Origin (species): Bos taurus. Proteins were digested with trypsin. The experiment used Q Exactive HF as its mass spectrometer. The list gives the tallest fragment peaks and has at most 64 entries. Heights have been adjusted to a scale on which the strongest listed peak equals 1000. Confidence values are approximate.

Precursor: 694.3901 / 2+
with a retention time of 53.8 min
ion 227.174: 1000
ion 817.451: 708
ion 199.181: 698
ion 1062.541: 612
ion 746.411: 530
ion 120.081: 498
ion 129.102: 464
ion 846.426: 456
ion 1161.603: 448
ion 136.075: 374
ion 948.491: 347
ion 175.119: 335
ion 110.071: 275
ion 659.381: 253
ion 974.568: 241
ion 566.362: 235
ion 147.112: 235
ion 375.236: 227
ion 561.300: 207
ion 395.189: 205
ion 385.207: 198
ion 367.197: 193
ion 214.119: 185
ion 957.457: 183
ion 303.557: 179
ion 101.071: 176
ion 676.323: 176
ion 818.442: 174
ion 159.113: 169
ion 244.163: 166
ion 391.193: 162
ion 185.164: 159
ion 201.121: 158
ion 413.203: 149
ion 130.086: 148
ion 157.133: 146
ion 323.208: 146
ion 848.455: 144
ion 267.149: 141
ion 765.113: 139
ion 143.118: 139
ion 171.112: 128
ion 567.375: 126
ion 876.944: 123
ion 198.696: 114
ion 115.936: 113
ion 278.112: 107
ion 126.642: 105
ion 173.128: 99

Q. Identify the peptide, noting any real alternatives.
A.
- ILVNMASGQVSIR - 0.99

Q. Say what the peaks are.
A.
m/z 175.119: y1 +R
m/z 375.236: y3 +SI
m/z 659.381: y6 +GQV
m/z 746.411: y7 +S
m/z 817.451: y8 +A
m/z 948.491: y9 +M
m/z 1062.541: y10 +N
m/z 1161.603: y11 +V
m/z 227.174: b2 +IL
m/z 199.181: a2
m/z 173.128: internal SI-CO
m/z 201.121: internal SI
m/z 214.119: internal VN
m/z 101.071: imm(Q)

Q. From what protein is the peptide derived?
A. 3-oxoacyl-[acyl-carrier-protein] synthase, mitochondrial (OXSM, Q0VCA7), residues 184 to 196.

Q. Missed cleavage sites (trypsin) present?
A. Zero.

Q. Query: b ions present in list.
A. b2.